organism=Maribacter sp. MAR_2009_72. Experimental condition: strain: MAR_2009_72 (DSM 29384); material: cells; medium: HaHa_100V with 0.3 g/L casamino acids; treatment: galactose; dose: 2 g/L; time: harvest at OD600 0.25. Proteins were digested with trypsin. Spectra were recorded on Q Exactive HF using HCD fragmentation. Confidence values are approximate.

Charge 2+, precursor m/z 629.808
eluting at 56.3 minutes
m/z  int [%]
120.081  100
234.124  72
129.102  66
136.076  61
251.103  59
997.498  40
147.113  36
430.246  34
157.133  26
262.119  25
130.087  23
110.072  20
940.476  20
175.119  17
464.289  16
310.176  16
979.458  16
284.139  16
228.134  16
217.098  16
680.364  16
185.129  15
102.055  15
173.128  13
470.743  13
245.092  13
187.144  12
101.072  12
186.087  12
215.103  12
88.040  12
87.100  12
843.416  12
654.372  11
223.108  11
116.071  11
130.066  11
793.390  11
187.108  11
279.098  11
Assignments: imm. D (88.040), imm. F (120.081), y1-H2O (129.102), y1-NH3 (130.087), imm. Y (136.076), y1 (147.113), a2 (234.124), b2-NH3 (245.092), b2 (262.119), y4 (464.289), y8^2 (470.743), y6 (680.364), y7 (843.416), y8 (940.476), y9 (997.498)
Proposed sequence: NFGPYTDGFIK
P(correct): 99%
Not ruled out: none
Formula: C60H83N13O17
Calculated mass: 1257.6030 Da
Intensity explained: 56%
Cleavages seen: 6 of 10
Measured neutral mass: 1257.601 Da
Order not shown by the fragments: N1-F2, T6-D7, G8-I10